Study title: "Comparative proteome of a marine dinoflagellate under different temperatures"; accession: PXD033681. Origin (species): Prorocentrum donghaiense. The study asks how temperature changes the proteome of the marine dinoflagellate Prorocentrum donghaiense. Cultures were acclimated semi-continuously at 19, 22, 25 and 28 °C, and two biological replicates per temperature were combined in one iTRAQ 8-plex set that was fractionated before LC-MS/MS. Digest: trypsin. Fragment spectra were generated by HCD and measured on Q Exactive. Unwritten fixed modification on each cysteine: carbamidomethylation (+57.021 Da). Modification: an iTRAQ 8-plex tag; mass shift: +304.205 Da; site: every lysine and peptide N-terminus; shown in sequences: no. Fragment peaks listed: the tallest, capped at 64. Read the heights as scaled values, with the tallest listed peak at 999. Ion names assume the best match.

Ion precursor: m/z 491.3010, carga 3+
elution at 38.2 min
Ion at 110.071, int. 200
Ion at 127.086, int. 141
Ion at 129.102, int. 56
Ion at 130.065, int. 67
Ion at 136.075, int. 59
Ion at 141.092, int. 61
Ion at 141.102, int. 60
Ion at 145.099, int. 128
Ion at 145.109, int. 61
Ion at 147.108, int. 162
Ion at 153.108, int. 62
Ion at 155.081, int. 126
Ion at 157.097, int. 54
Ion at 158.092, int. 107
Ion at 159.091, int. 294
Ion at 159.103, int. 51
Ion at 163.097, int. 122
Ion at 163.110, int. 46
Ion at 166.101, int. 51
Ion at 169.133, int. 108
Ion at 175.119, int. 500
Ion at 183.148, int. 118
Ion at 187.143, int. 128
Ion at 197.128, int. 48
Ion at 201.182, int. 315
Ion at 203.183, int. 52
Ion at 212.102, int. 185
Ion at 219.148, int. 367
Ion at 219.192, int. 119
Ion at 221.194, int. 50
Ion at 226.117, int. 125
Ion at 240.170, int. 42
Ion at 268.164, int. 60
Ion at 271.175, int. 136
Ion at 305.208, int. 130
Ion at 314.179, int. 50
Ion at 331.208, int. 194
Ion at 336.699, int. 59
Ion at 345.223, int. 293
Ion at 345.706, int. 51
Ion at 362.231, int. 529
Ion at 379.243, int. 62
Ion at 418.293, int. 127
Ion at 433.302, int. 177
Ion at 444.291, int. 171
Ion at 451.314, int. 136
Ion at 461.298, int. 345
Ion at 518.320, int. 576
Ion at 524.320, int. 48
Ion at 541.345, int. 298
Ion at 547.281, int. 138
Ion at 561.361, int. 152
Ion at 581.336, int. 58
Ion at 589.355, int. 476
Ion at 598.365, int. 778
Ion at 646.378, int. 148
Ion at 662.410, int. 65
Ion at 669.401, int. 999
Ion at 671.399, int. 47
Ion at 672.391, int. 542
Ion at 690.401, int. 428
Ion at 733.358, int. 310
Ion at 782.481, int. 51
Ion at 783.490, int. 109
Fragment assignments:
175.12,y1
331.21,y3
444.29,y4
541.35,y5
271.18,y5++
598.37,y6
669.40,y7
782.48,y8
362.23,b1
461.30,b2
518.32,b3
589.36,b4
690.40,b5
158.09,y1-NH3
314.18,y3-NH3
524.32,y5-NH3
581.34,y6-NH3
672.39,b5-H2O
433.30,a2
561.36,a4
662.41,a5
127.09,internal GP-CO
129.10,internal VG-CO
155.08,internal GP
157.10,internal VG
226.12,internal AGP
268.16,internal GPL
Best candidate: GVGATIAGPLGVR
P(correct): 0.99
Modifications: only the fixed ones
Formula: C58[13C]7H114N19[15N]O18
Precursor mass error: -0.9 ppm
Protein: ILEI/PANDER domain-containing protein (PCOR1329_LOCUS7546, A0ABN9PZY6)
Residues: 306-318
Stretches of unproven order: G11-V12